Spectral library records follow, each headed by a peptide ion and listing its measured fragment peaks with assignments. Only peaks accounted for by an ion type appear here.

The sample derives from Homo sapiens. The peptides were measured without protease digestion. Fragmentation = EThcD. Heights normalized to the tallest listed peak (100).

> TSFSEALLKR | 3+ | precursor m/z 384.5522
994.5596		100 "c9"
713.4437		38 "z6"
866.4661		34 "c8"
482.2847		31 "y8^2"
584.3992		30 "z5"
753.3744		25 "c7"
357.2259		24 "z6^2"
640.2917		21 "c6"
1035.5787		17 "z9+H"
729.4645		17 "y6"
948.5469		15 "z8+H"
526.3044		12 "y9^2+i"
525.7997		11 "y9^2"
440.2141		11 "c4"
423.1880		9 "b4"
947.5366		8 "z8"
1034.5778		8 "z9"
800.4780		8 "z7"
517.7985		8 "z9^2"
161.0918		8 "a2"
513.3596		7 "z4"
318.1440		7 "b3-H2O"
408.7510		7 "y7^2"
189.0875		6 "b2"
365.2337		6 "y6^2"
Chance of being right: 0.99

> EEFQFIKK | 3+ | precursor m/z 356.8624
939.4954		100 "c7"
647.4014		51 "z5"
811.3953		46 "c6"
551.2454		42 "c4"
794.4703		36 "z6"
924.5220		29 "z7+H"
405.7469		28 "y6^2"
120.0811		25 "immonium F"
698.3164		23 "c5"
241.0813		18 "b2-H2O"
923.5092		17 "z7"
259.0932		14 "b2"
461.2689		11 "y7-H2O^2"
323.7007		10 "y5-NH3^2"
388.2917		10 "y3"
372.2728		9 "z3"
259.1892		9 "z2"
663.4180		9 "y5"
388.1506		9 "b3-H2O"
147.1131		7 "y1"
275.2076		7 "y2"
462.2632		7 "z7^2"
Chance of being right: 0.99

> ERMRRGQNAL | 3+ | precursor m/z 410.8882
466.2540		100 "c7^2"
929.4861		91 "z8"
303.1776		84 "c2"
558.7952		81 "c9^2"
642.3460		48 "z6"
931.4966		47 "c7"
523.2758		44 "c8^2"
798.4459		44 "z7"
434.2175		42 "c3"
402.2259		37 "c6^2"
1086.5990		11 "z9+H"
286.1516		10 "b2"
404.8865		10 "p-H2O^3"
373.7148		8 "c5^2"
1045.5406		8 "c8"
803.4343		7 "c6"
1115.5701		6 "c9-H"
Chance of being right: 0.99